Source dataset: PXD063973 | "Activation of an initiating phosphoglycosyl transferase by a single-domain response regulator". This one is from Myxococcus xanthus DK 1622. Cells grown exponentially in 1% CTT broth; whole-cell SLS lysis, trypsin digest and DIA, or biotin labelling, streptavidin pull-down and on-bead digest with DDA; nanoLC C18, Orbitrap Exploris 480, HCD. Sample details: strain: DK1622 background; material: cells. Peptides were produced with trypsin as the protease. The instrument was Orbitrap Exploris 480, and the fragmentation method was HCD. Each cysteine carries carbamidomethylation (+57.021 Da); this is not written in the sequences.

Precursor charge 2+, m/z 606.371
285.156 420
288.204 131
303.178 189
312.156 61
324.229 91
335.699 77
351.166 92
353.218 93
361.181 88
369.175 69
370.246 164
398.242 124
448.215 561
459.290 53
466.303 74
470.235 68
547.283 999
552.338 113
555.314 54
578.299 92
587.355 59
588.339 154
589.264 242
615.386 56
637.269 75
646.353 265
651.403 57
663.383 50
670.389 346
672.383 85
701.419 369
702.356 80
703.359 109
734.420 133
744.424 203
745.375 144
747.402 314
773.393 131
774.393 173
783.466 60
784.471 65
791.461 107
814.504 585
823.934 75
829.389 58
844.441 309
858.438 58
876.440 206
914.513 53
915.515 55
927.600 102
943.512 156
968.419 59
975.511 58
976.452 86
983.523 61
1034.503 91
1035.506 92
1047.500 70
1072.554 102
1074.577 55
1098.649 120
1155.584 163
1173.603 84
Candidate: LGNILLEQALK (confidence 0.99)
Modified residues: none; Formula: C55H98N14O16; Theoretical neutral mass: 1210.7285 Da; Matched intensity: 22%; Species: Myxococcus xanthus; Neutral mass: 1210.727 Da; Specificity: one end was not made by the enzyme; Residues the ladder does not order: G2-N3, Q8-K11
Matched peaks:
285.156 420 b3
288.204 131 unassigned
303.178 189 unassigned
312.156 61 unassigned
324.229 91 unassigned
335.699 77 unassigned
351.166 92 unassigned
353.218 93 unassigned
361.181 88 unassigned
369.175 69 unassigned
370.246 164 a4
398.242 124 b4
448.215 561 unassigned
459.290 53 y4
466.303 74 unassigned
470.235 68 unassigned
547.283 999 unassigned
552.338 113 unassigned
555.314 54 unassigned
578.299 92 unassigned
587.355 59 unassigned
588.339 154 y5
589.264 242 unassigned
615.386 56 unassigned
637.269 75 unassigned
646.353 265 unassigned
651.403 57 unassigned
663.383 50 unassigned
670.389 346 unassigned
672.383 85 unassigned
701.419 369 y6
702.356 80 unassigned
703.359 109 unassigned
734.420 133 unassigned
744.424 203 unassigned
745.375 144 unassigned
747.402 314 unassigned
773.393 131 unassigned
774.393 173 unassigned
783.466 60 unassigned
784.471 65 unassigned
791.461 107 unassigned
814.504 585 y7
823.934 75 unassigned
829.389 58 unassigned
844.441 309 unassigned
858.438 58 unassigned
876.440 206 unassigned
914.513 53 unassigned
915.515 55 unassigned
927.600 102 y8
943.512 156 unassigned
968.419 59 unassigned
975.511 58 unassigned
976.452 86 unassigned
983.523 61 unassigned
1034.503 91 unassigned
1035.506 92 unassigned
1047.500 70 unassigned
1072.554 102 unassigned
1074.577 55 unassigned
1098.649 120 y10
1155.584 163 unassigned
1173.603 84 unassigned